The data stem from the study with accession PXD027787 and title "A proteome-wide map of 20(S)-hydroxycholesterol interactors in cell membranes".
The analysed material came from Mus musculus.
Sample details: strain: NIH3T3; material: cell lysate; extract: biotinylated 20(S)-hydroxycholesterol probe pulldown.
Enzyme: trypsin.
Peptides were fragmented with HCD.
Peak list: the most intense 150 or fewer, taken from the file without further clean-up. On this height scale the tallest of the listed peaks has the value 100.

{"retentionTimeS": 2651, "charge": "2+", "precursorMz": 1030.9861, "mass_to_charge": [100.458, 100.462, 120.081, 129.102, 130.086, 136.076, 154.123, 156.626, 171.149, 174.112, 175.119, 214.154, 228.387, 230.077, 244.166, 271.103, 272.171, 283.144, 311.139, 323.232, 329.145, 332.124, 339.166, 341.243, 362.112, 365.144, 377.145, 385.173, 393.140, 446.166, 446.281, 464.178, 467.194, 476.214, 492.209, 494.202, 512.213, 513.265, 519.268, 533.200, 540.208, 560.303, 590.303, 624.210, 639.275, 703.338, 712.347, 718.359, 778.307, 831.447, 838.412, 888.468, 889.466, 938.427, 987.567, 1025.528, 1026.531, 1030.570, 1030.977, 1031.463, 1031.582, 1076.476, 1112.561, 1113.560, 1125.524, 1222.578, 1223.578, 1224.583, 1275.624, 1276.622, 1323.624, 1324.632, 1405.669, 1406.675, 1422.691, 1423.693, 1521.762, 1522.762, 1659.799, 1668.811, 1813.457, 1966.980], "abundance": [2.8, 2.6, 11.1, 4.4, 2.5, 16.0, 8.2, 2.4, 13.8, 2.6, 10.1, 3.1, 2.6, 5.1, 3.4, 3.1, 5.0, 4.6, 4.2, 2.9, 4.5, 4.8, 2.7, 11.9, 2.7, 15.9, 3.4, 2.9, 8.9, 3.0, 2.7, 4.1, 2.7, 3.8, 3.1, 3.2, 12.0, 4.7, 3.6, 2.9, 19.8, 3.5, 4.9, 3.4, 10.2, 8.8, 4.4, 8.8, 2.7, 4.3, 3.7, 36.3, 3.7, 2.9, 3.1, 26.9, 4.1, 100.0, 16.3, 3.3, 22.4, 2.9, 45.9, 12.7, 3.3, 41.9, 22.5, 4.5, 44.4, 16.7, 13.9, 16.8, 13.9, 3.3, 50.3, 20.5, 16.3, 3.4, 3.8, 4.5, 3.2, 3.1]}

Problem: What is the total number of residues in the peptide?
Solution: It has 18 residues.

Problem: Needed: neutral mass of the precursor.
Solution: That works out to 2059.958 Da: (m/z − 1.00728) × 2.

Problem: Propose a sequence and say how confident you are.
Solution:
1. GGDYFVFYSHGLQASAWR (0.99)

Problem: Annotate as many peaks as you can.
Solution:
120.081 → immonium F
136.076 → immonium Y
175.119 → y1
230.077 → b3
283.144 → int YF-28
311.139 → int YF
365.144 → a4
393.140 → b4
512.213 → a5
513.265 → y9^2
519.268 → y4
540.208 → b5
590.303 → y5
639.275 → b6
703.338 → y12-17^2
718.359 → y6
831.447 → y7
888.468 → y8
889.466 → y8 13C
1025.528 → y9
1026.531 → y9 13C
1112.561 → y10
1113.560 → y10 13C
1275.624 → y11
1276.622 → y11 13C
1405.669 → y12-17
1406.675 → y12-17 13C
1422.691 → y12
1423.693 → y12 13C
1521.762 → y13
1522.762 → y13 13C

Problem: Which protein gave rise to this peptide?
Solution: Endoplasmic reticulum metallopeptidase 1 (Ermp1, Q3UVK0), residues 821 to 838.

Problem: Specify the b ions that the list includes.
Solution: b3, b4, b5 and b6.

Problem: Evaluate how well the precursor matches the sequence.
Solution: Theoretical m/z = 1030.9843, thus error = +1.7 ppm.

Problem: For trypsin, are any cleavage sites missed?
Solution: No missed sites.